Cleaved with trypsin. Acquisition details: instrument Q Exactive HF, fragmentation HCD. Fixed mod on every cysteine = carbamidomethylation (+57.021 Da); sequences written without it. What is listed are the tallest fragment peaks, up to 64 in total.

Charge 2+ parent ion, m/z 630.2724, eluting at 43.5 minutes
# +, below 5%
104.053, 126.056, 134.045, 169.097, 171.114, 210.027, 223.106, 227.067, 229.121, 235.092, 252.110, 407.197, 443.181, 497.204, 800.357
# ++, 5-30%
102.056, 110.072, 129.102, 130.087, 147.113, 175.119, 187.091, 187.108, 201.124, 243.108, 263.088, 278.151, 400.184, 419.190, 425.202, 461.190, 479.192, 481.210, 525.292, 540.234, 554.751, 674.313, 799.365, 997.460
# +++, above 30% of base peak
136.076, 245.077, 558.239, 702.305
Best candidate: MMRPGEPPTED, 99%
Chemical formula: C51H82N14O19S2
Monoisotopic mass: 1258.5322 Da
Mass error: -1.6 ppm
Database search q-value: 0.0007
Precursor neutral mass: 1258.530 Da
Specificity: one end was not made by the enzyme
Order not fixed by the main ion series: P4-E6, P8-T9
Fragment ions:
- b6+, 702.305
- y5+, 558.239
- b2-H2O+, 245.077
- a6+, 674.313
- b9+, 997.460
- b3+, 419.190
- b7+, 799.365
- b7++, 400.184
- y4+, 461.190
- y5-H2O+, 540.234
- b2+, 263.088
- imm E, 102.056
- b10-H2O++, 554.751
- int EPPT, 425.202
- a2+, 235.092
- y1+, 134.045
- y4-H2O+, 443.181
- imm M, 104.053